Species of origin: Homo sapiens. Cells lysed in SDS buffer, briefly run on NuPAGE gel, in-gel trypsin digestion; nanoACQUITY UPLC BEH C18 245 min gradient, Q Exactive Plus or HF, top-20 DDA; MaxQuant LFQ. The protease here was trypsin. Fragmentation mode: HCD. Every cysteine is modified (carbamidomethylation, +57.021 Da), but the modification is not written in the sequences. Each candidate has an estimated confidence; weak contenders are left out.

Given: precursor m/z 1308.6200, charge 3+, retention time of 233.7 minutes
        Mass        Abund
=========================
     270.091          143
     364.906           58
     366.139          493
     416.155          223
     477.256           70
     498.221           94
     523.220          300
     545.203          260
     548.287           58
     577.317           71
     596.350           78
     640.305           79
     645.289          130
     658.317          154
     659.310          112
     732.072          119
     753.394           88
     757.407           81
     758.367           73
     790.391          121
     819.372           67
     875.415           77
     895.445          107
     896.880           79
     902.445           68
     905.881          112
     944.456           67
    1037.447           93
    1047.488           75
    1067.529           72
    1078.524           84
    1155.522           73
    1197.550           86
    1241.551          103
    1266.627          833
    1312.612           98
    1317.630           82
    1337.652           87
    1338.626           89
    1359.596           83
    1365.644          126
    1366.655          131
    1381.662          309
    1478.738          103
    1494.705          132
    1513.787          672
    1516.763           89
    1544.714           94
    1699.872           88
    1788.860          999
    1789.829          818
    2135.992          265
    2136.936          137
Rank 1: [+42.0106]-NMQEPIALHEMDTSNGVLLPFYDPDTSIIYLCGK
Est. probability: 0.90
Modified residues: acetylation on the N-terminus | Elemental formula: C174H267N41O56S3 | Cleavages seen: 10 of 33 | Source protein: Coronin-1C (CORO1C, Q9ULV4) | Position in protein: 252-285
Explained peaks: 640.305: y5, 753.394: y6, 477.256: y8(2+), 1266.627: y11, 1381.662: y12, 1544.714: y13, 1788.860: y15, 416.155: b3, 545.203: b4, 905.881: b16(2+), 2135.992: b19, 270.091: b2-H2O, 896.880: b16-H2O(2+)